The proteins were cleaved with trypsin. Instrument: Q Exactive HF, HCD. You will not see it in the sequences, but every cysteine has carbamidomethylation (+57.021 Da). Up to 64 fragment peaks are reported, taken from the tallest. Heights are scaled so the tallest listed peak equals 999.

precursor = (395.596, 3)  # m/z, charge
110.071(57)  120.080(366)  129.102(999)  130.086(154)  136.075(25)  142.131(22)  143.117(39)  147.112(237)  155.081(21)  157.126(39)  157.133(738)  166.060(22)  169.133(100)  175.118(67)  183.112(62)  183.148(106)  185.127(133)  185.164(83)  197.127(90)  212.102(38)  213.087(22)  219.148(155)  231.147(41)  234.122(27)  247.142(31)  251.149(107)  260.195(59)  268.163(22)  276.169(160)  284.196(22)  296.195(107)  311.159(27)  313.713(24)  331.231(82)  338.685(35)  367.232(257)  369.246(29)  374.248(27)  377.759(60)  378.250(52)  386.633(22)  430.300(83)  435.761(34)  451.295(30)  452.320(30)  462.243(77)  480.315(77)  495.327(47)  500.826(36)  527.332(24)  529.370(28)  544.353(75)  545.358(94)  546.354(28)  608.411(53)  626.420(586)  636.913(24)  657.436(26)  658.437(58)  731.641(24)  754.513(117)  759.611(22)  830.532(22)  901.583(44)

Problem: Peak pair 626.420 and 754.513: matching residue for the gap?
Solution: The spacing comes out at 128.093. That corresponds to lysine (K), residue mass 128.095.

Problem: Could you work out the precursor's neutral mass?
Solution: 1183.766 Da, i.e. (m/z − 1.00728) × 3.

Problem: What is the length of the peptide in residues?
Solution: Length: 11 residues.

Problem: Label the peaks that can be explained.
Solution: y1 +K = 147.112 | y2 +I = 260.195 | y3 +A = 331.231 | y4 +V = 430.300 | y5 +V = 529.370 | y6 +P = 626.420 | y6++ = 313.713 | y7 +K = 754.513 | y7++ = 377.759 | y8 +F = 901.583 | y8++ = 451.295 | y9++ +V = 500.826 | b2 +AL = 185.127 | b3 +V = 284.196 | y1-H2O = 129.102 | y1-NH3 = 130.086 | y7-NH3++ = 369.246 | a2 = 157.133 | internal PV-CO = 169.133 | internal PV = 197.127 | internal VF-CO = 219.148 | internal VF = 247.142 | internal FK = 276.169 | internal PVV = 296.195 | internal PVVA = 367.232 | internal PVVAI = 480.315 | imm. F = 120.080

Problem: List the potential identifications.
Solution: ALVFKPVVAIK
Match confidence: high

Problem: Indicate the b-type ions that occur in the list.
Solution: b2 and b3.

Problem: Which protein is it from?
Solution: Embryo defective 2759 (AN1_LOCUS26616, A0A654GDN5, Arabidopsis thaliana), residues 320 to 330; the same sequence is also encoded elsewhere (other genes: 4).

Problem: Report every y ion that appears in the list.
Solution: y1, y2, y3, y4, y5, y6, y7, y8 and y9.

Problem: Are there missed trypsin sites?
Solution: No site was missed.